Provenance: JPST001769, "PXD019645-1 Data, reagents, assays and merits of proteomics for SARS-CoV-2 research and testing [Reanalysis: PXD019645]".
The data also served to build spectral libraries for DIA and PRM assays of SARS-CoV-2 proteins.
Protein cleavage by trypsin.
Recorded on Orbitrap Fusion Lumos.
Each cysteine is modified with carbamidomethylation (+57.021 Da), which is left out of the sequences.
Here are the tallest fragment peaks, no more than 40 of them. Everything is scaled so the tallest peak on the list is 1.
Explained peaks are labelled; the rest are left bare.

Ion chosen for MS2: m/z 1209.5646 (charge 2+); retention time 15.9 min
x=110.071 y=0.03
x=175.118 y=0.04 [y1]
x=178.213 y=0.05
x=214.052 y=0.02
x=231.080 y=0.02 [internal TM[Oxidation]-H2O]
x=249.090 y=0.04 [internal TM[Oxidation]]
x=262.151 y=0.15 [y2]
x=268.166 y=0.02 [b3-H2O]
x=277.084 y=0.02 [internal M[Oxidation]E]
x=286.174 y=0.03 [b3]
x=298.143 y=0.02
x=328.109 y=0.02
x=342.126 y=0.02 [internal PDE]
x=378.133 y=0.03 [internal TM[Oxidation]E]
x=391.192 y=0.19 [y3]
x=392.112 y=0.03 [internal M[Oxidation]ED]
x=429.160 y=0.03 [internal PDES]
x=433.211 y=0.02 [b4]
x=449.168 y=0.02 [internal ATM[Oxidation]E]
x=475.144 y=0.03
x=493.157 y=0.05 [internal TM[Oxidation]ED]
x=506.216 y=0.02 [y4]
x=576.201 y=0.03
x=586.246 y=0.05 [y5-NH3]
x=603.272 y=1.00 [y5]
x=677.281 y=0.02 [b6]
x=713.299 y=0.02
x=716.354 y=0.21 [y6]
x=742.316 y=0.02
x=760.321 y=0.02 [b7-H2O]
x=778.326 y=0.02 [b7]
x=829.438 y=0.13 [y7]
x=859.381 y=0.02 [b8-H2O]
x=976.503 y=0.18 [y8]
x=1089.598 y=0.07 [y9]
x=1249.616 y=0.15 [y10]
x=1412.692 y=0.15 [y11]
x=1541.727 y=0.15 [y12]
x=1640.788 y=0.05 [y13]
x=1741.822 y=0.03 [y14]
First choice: LATM[Oxidation]EDTVEYCLFLIPDESR, almost certain
Mods: oxidation on M4
Elemental formula: C105H164N24O37S2
Measured neutral mass: 2417.115 Da